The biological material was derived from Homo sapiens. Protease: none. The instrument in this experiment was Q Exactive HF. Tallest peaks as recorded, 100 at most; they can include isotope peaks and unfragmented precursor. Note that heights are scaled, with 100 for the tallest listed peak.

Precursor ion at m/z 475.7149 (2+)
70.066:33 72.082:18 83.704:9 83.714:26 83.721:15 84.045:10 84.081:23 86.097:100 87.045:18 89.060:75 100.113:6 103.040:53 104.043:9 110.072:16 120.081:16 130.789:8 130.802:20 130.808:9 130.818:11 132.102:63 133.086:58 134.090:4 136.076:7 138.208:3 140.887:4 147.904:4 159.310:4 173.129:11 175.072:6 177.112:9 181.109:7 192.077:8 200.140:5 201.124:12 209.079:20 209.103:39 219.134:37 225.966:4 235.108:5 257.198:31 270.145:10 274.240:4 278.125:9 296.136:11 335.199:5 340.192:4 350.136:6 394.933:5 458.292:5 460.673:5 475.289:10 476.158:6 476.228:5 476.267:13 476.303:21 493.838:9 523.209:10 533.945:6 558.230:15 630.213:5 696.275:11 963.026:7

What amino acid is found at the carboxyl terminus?
Leucine or isoleucine, symbol L/I.

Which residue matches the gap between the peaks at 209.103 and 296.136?
The distance between the peaks is 87.033, which fits the residue mass of serine (S), 87.032.

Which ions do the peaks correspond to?
132.102 y1 +L
219.134 y2 +S
209.103 b2 +AH
296.136 b3 +S
558.230 b5 +FD
201.124 y2-H2O
278.125 b3-H2O
181.109 a2
350.136 SFD internal
86.097 Imm-L/I
110.072 Imm-H
120.081 Imm-F

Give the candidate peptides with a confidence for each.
{"AHSFDSSSL": "confident, 99%"}

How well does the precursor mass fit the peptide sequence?
The mass error is +1.2 ppm, as the calculated m/z is 475.7143.

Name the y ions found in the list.
y1 and y2.

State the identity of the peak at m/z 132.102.
m/z 132.102 corresponds to y1, i.e. the last residue (L), charge 1+.

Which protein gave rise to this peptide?
Midasin (MDN1, Q9NU22), residues 558 to 566.